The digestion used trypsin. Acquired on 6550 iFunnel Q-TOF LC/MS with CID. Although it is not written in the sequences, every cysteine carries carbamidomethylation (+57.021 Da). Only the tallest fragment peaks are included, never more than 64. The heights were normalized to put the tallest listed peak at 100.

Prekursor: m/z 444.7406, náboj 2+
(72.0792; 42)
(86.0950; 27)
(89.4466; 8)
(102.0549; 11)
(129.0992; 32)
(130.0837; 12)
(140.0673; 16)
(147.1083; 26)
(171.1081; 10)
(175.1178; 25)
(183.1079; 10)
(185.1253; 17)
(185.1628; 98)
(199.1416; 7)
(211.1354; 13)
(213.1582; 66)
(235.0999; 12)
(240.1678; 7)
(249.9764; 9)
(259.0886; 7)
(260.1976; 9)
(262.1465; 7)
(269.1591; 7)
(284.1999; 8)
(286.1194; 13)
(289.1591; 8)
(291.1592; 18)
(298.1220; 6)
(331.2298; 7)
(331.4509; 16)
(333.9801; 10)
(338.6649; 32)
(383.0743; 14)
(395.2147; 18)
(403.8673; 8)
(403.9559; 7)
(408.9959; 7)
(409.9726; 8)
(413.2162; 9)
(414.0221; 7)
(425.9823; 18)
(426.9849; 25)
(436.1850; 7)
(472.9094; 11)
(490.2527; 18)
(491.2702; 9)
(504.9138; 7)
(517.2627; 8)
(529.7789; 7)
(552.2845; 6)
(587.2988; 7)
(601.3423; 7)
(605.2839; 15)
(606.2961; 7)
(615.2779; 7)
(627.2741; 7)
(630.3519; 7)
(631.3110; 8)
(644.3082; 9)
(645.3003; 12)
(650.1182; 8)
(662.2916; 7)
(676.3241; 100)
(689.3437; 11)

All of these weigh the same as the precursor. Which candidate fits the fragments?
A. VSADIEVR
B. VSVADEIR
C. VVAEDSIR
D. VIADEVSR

Best fit: D
Match counts for b and y ions: 2 for A, 2 for B, 4 for C and 9 for D.

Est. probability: 99%
Assignments:
| m/z | ion |
|---|---|
| 72.08 | imm(V) |
| 86.10 | imm(L/I) |
| 102.05 | imm(E) |
| 175.12 | y1 |
| 185.13 | int. IA |
| 185.16 | a2 |
| 213.16 | b2 |
| 262.15 | y2 |
| 284.20 | b3 |
| 338.66 | y6++ |
| 395.21 | y7++ |
| 490.25 | y4 |
| 605.28 | y5 |
| 676.32 | y6 |